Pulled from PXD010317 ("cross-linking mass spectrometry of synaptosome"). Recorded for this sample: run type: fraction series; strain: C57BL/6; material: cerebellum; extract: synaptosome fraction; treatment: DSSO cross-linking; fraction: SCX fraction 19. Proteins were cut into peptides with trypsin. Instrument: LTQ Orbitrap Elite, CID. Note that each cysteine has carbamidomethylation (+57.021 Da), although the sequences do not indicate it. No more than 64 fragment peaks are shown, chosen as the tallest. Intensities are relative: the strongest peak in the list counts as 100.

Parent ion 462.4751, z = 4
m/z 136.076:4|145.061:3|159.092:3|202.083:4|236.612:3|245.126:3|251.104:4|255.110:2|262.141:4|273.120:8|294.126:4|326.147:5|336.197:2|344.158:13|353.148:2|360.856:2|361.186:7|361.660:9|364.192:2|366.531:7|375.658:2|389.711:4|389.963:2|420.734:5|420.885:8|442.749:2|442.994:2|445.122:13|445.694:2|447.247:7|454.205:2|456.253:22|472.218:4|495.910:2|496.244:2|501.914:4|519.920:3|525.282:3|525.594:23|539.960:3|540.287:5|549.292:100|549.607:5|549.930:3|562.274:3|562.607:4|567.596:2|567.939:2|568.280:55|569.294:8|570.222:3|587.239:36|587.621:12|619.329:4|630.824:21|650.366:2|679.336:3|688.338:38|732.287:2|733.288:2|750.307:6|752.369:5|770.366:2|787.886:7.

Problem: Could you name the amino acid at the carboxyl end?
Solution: That is lysine (K).

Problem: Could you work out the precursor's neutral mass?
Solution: 1845.871 Da, from (m/z − 1.00728) × 4.

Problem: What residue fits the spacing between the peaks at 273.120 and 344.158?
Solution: The spacing of 71.038 matches alanine (A), whose residue mass is 71.037.

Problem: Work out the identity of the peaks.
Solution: 136.076 = Imm-Y | 145.061 = b2 | 159.092 = Imm-W | 202.083 = b3 | 245.126 = a4 | 255.110 = b4-H2O | 262.141 = y2 | 273.120 = b4 | 326.147 = b5-H2O | 344.158 = b5 | 364.192 = y6++ | 366.531 = y9+++ | 420.734 = y7++ | 420.885 = y10+++ | 447.247 = y8-H2O++ | 454.205 = b6-H2O | 456.253 = y8++ | 472.218 = b6 | 501.914 = y12+++ | 525.594 = y13+++ | 540.287 = y9-H2O++ | 549.292 = y9++ | 567.596 = b16+++ | 568.280 = y15+++ | 570.222 = b7-NH3 | 587.239 = b7 | 630.824 = y10++ | 679.336 = y11-H2O++ | 688.338 = y11++ | 733.288 = b8-NH3 | 750.307 = b8 | 752.369 = y12++ | 787.886 = y13++

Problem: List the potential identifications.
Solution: SGGAAQDYWALAHKEDK 0.99

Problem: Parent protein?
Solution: IQ motif and SEC7 domain-containing protein 1 (Iqsec1, Q8R0S2), residues 334 to 350.

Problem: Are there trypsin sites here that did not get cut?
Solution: 1, namely after K14.

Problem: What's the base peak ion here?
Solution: Peak at m/z 549.292, assigned y9++: the last 9 residues (WALAHKEDK), charge 2+.

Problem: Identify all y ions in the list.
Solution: y2, y6, y7, y8, y9, y10, y11, y12, y13 and y15.